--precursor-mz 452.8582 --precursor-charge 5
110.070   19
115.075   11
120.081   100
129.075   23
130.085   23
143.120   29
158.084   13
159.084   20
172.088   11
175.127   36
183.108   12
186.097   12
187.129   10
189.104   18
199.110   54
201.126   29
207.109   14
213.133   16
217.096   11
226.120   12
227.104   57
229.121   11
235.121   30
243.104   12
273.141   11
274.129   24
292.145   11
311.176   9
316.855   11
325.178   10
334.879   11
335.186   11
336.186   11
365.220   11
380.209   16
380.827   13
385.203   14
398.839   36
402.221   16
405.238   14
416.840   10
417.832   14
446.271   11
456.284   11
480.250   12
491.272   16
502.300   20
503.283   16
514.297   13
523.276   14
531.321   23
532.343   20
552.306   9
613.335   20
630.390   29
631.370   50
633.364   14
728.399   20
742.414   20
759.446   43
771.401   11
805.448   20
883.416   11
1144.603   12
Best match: AGPHKIQGIGANFIPEVLDRK [highly likely, 90%]
Molecular formula: C102H166N30O28; Calculated monoisotopic mass: 2259.2488 Da; Matched intensity: 26%; Cleavages seen: 7 of 20; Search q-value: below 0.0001; From protein: Cysteine synthase (Cgl2562, Q8NML1); Residues: 213-233; Organism: Corynebacterium glutamicum; Measured neutral mass: 2259.255 Da
Peaks accounted for:
110.070   19 H immonium
115.075   11 ?
120.081   100 F immonium
129.075   23 ?
130.085   23 y_1-NH3
143.120   29 ?
158.084   13 ?
159.084   20 ?
172.088   11 ?
175.127   36 ?
183.108   12 ?
186.097   12 ?
187.129   10 ?
189.104   18 ?
199.110   54 ?
201.126   29 ?
207.109   14 ?
213.133   16 ?
217.096   11 ?
226.120   12 b_3
227.104   57 ?
229.121   11 ?
235.121   30 ?
243.104   12 ?
273.141   11 ?
274.129   24 ?
292.145   11 ?
311.176   9 ?
316.855   11 ?
325.178   10 ?
334.879   11 ?
335.186   11 ?
336.186   11 ?
365.220   11 ?
380.209   16 ?
380.827   13 ?
385.203   14 ?
398.839   36 ?
402.221   16 ?
405.238   14 ?
416.840   10 ?
417.832   14 ?
446.271   11 ?
456.284   11 ?
480.250   12 ?
491.272   16 b_5
502.300   20 ?
503.283   16 ?
514.297   13 y_4-NH3
523.276   14 ?
531.321   23 y_4
532.343   20 ?
552.306   9 ?
613.335   20 ?
630.390   29 y_5
631.370   50 ?
633.364   14 y_17³⁺
728.399   20 ?
742.414   20 y_6-NH3
759.446   43 y_6
771.401   11 ?
805.448   20 ?
883.416   11 ?
1144.603   12 b_12

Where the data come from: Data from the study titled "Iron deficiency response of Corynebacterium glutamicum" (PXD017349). Sampled organism(s): Corynebacterium glutamicum ATCC 13032. The sample: strain: ATCC 13032; genotype: wild type; material: cells; medium: glucose minimal medium; time: late exponential phase; treatment: regular iron; dose: 36 µM iron. Digested with trypsin. The mass spectrometer used for acquisition was TripleTOF 6600.